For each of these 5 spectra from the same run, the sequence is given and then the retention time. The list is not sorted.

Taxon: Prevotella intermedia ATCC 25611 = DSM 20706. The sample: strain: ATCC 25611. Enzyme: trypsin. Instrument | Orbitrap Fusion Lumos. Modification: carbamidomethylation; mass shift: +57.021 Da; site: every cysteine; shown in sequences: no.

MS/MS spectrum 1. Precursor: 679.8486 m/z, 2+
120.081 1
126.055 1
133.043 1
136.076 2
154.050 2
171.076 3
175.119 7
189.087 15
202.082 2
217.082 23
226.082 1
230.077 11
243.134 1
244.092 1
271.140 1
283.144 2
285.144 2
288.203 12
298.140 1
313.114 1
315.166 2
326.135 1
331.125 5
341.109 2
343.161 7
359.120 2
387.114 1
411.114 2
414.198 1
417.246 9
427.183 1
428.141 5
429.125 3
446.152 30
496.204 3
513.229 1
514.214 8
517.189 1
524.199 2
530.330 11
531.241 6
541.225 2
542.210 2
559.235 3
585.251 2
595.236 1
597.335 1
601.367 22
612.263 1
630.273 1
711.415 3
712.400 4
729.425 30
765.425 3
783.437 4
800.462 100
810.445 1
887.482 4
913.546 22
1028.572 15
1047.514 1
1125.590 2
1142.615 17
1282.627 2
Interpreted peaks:
175.12: y1
288.20: y2
417.25: y3
530.33: y4
601.37: y5
729.43: y6
800.46: y7
913.55: y8
1028.57: y9
1142.62: y10
217.08: b2
331.13: b3
446.15: b4
559.24: b5
630.27: b6
711.42: y6-H2O
712.40: y6-NH3
783.44: y7-NH3
1125.59: y10-NH3
313.11: b3-H2O
428.14: b4-H2O
429.13: b4-NH3
541.23: b5-H2O
542.21: b5-NH3
612.26: b6-H2O
189.09: a2
531.24: a5
202.08: internal ND-CO
226.08: internal EN-H2O
230.08: internal ND
243.13: internal LE
244.09: internal EN
271.14: internal AQA
341.11: internal END-H2O
343.16: internal NDI
359.12: internal END
414.20: internal NDIA
Putative peptide: SENDIAQALELR
Probability correct: 0.99
RT: 43.5 min

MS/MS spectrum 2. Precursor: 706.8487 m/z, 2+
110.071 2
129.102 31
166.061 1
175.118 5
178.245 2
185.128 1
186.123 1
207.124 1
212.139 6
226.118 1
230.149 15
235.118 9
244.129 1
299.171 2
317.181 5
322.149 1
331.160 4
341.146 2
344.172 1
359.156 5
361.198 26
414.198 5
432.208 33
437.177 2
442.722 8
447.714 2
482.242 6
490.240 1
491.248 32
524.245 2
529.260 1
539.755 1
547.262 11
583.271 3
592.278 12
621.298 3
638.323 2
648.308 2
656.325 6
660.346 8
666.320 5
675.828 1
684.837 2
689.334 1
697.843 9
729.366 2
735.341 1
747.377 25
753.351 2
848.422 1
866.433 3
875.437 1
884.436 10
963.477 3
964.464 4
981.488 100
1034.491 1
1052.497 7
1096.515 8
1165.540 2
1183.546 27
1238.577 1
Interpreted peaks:
175.12: y1
361.20: y2
490.24: y3
547.26: y4
660.35: y5
747.38: y6
884.44: y7
442.72: y7++
981.49: y8
491.25: y8++
1096.52: y9
1183.55: y10
592.28: y10++
656.33: y11++
230.15: b2
317.18: b3
432.21: b4
529.26: b5
666.32: b6
753.35: b7
866.43: b8
1052.50: b10
1238.58: b11
344.17: y2-NH3
729.37: y6-H2O
963.48: y8-H2O
964.46: y8-NH3
482.24: y8-H2O++
539.76: y9-H2O++
1165.54: y10-H2O
583.27: y10-H2O++
212.14: b2-H2O
299.17: b3-H2O
414.20: b4-H2O
648.31: b6-H2O
735.34: b7-H2O
848.42: b8-H2O
1034.49: b10-H2O
638.32: a6
697.84: precursor-H2O++
207.12: internal PH-CO
235.12: internal PH
322.15: internal PHS
331.16: internal KSD
437.18: internal SDPH
621.30: internal PHSLGE
110.07: immonium H
Putative peptide: TKSDPHSLGEWR
Probability correct: 0.99
RT: 23.6 min

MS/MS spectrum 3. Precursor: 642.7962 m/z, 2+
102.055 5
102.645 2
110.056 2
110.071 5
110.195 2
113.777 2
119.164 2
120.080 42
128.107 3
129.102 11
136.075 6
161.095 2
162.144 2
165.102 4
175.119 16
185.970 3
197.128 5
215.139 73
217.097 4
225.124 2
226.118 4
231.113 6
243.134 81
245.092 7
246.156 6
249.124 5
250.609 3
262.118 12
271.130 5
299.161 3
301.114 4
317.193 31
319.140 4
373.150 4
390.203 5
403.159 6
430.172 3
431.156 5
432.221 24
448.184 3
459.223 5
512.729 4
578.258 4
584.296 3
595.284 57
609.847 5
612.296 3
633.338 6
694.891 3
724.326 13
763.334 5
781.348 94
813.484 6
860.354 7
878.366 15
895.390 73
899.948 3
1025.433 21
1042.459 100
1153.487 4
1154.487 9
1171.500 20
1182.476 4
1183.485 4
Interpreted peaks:
175.12: y1
246.16: y2
317.19: y3
432.22: y4
595.28: y5
724.33: y6
781.35: y7
895.39: y8
1042.46: y9
1171.50: y10
243.13: b2
390.20: b3
578.26: y5-NH3
763.33: y7-H2O
878.37: y8-NH3
1025.43: y9-NH3
512.73: y9-H2O++
1153.49: y10-H2O
225.12: b2-H2O
215.14: a2
262.12: internal FN
301.11: internal NGE
319.14: internal FNG
448.18: internal EFNG
102.06: immonium E
120.08: immonium F
136.08: immonium Y
Putative peptide: LEFNGEYDAAR
Probability correct: 0.99
RT: 33.0 min

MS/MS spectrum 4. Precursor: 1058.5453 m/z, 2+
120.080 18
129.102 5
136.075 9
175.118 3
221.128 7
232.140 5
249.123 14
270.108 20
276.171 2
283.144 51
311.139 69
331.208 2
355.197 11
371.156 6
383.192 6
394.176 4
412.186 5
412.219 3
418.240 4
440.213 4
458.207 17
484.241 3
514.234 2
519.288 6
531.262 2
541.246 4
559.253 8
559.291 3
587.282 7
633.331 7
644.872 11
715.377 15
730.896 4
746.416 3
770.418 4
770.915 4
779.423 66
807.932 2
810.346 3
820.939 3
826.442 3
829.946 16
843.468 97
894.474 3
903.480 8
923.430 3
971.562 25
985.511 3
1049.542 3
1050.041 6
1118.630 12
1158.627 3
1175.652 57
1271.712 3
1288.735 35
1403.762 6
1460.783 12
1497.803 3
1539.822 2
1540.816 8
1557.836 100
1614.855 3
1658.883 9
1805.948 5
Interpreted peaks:
175.12: y1
232.14: y2
331.21: y3
418.24: y4
519.29: y5
633.33: y6
746.42: y7
843.47: y8
971.56: y9
1118.63: y10
1175.65: y11
1288.74: y12
644.87: y12++
1403.76: y13
1460.78: y14
730.90: y14++
1557.84: y15
779.42: y15++
1658.88: y16
829.95: y16++
1805.95: y17
903.48: y17++
311.14: b2
458.21: b3
559.25: b4
826.44: y8-NH3
1158.63: y11-NH3
1271.71: y12-NH3
1539.82: y15-H2O
1540.82: y15-NH3
770.42: y15-H2O++
770.92: y15-NH3++
820.94: y16-H2O++
894.47: y17-H2O++
541.25: b4-H2O
810.35: b7-H2O
923.43: b8-H2O
283.14: a2
531.26: a4
1049.54: precursor-H2O++
1050.04: precursor-NH3++
221.13: internal FT-CO
249.12: internal FT
270.11: internal PGD
276.17: internal FK
371.16: internal TPGD
383.19: internal PGDI
394.18: internal YFT-H2O
412.19: internal YFT
440.21: internal PGDIG
587.28: internal PGDIGF
120.08: immonium F
136.08: immonium Y
Putative peptide: FYFTPGDIGFKPINTSVGR
Probability correct: 0.99
RT: 47.1 min

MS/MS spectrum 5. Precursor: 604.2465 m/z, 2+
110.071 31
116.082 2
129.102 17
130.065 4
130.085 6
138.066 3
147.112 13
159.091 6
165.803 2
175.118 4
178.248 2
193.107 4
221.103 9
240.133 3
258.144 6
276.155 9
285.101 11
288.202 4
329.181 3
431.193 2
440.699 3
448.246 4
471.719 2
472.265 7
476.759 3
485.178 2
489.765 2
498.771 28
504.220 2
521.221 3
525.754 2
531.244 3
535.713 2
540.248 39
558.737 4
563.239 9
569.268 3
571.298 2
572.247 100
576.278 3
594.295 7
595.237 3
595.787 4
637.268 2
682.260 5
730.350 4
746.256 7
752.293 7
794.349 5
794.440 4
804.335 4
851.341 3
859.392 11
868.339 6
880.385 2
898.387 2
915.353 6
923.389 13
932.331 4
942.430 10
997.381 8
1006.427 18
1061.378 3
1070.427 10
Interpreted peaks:
147.11: y1
276.16: y2
576.28: y5
794.35: y7
923.39: y8
1070.43: y9
535.71: y9++
285.10: b2
485.18: b4
746.26: b7
932.33: b8
1061.38: b9
129.10: y1-H2O
130.09: y1-NH3
258.14: y2-H2O
730.35: y7-CH4SO
859.39: y8-CH4SO
1006.43: y9-CH4SO
221.10: b2-CH4SO
682.26: b7-CH4SO
868.34: b8-CH4SO
997.38: b9-CH4SO
572.25: precursor-CH4SO++
595.24: precursor-H2O++
110.07: immonium H
159.09: immonium W
Putative peptide: HM[+15.9949]EAM[+15.9949]GGWEK
Probability correct: 0.99
RT: 19.7 min